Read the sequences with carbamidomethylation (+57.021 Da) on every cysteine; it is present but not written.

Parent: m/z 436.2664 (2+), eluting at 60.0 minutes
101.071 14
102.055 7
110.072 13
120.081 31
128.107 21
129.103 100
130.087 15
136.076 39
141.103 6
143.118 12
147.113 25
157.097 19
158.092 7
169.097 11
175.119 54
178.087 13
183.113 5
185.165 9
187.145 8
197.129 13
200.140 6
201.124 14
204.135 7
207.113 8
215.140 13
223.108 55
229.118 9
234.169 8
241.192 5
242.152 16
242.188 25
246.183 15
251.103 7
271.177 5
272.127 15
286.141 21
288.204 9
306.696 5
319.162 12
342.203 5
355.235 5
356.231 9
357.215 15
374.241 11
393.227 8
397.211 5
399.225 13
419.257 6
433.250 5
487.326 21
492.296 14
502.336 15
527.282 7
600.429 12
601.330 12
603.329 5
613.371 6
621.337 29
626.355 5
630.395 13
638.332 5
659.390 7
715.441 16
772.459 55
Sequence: VGDILQVK 99%
Mods: none
Elemental formula: C39H70N10O12
Mass error: +0.9 ppm
Bonds covered: 7 of 7
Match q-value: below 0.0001
Neutral mass: 870.518 Da
Peak identities: imm(Q) at 101.071; a2 at 129.103; y1-17 at 130.087; y1 at 147.113; b2 at 157.097; y2 at 246.183; b3 at 272.127; int(GDI) at 286.141; int(DIL) at 342.203; int(ILQ) at 355.235; y3-18 at 356.231; y3-17 at 357.215; y3 at 374.241; int(GDIL) at 399.225; y4 at 487.326; b6 at 626.355; y6 at 715.441; y7 at 772.459

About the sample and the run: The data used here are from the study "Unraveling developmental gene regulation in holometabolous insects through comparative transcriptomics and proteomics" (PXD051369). Taxon: Bombyx mori. Sample conditions: material: whole animal; time: pupa, day 3 post-pupation; stage: pupa. The digestion used trypsin. Mass spectrometer: Orbitrap Exploris 480. Fragmentation method: HCD.